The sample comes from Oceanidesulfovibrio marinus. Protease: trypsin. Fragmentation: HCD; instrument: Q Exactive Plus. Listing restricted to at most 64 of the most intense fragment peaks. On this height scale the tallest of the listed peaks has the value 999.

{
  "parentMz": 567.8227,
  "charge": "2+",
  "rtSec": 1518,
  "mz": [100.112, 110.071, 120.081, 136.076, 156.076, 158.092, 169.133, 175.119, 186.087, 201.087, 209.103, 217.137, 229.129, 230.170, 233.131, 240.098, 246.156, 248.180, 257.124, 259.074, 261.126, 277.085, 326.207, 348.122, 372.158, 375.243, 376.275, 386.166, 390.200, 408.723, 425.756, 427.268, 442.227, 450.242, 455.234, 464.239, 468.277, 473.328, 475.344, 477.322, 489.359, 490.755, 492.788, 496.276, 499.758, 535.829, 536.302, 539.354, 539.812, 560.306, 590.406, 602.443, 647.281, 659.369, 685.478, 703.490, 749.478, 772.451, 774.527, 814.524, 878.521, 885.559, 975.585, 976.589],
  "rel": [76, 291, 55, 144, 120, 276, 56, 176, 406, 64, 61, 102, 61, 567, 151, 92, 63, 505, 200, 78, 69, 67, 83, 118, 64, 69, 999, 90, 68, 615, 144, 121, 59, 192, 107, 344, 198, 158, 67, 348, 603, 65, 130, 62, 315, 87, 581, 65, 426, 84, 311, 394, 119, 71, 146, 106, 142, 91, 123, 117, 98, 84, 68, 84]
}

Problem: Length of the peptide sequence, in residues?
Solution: 8 amino acid residues.

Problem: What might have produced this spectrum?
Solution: NAAEM[Oxidation]LLK[TMT6plex] (99%)

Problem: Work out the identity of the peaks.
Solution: a2 at 158.092; b2 at 186.087; a3 at 229.129; intact tag at 230.170; b3-NH3 at 240.098; b3 at 257.124; AEM[Oxidation] internal at 348.122; y4++ at 375.243; y1 at 376.275; b4 at 386.166; y2 at 489.359; y3 at 602.443; y4-CH4SO at 685.478; y4 at 749.478; y5-CH4SO at 814.524; y5 at 878.521; y6-CH4SO at 885.559

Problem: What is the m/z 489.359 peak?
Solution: m/z 489.359 is y2: the last 2 residues (LK), charge 1+.

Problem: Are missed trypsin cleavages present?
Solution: There are none.

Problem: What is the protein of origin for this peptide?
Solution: ABC transporter substrate-binding protein (DQK91_13695, A0A6P1ZF97), residues 45 to 52.